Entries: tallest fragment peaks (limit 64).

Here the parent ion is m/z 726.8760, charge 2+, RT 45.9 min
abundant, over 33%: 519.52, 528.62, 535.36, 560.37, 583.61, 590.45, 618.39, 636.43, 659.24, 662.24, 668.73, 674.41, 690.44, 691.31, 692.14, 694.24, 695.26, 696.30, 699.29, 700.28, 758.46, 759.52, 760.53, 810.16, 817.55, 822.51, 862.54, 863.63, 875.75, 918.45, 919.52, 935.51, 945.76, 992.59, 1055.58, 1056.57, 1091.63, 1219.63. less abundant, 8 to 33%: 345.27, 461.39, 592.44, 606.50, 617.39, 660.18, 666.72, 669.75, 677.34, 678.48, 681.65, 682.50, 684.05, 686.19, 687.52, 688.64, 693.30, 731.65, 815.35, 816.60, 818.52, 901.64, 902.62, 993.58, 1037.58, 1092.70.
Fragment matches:
461.39 y4
590.45 y5 +E
817.55 y7 +LN
918.45 y8 +T
1055.58 y9 +H
528.62 y9++
592.44 y10++ +Q
535.36 b4
636.43 b5 +T
992.59 b8 +LNE
1091.63 b9 +V
1219.63 b10 +Q
345.27 y3-NH3
901.64 y8-NH3
1037.58 y9-H2O
618.39 b5-H2O
818.52 y7 isotope
919.52 y8 isotope
993.58 b8 isotope
1056.57 y9 isotope
1092.70 b9 isotope
Best match: (+27.99)-QLQHTLNEVQSK, probability 0.90
Formula: C61H101N19O22
Theoretical neutral mass: 1451.7369 Da
Error: +0.4 ppm
Explained intensity: 34%
Backbone bonds with an ion: 8 of 11
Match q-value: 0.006
Measured neutral mass: 1451.737 Da
Order not fixed by the main ion series: Q1-L2, L6-N7, S11-K12

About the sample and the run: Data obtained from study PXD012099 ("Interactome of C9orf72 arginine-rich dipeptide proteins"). Organism(s): Drosophila melanogaster. Recorded for this sample: material: brain (adult neurons); genotype: elavGS-driven polyPR (90-100 repeats) with GSTAP tag; treatment: bait: polyPR; extract: tandem affinity purification (GSTAP). Digestion was done with trypsin. Data were collected with CID fragmentation on LTQ Orbitrap Velos. MS2 resolution: low (0.5 m/z tolerance).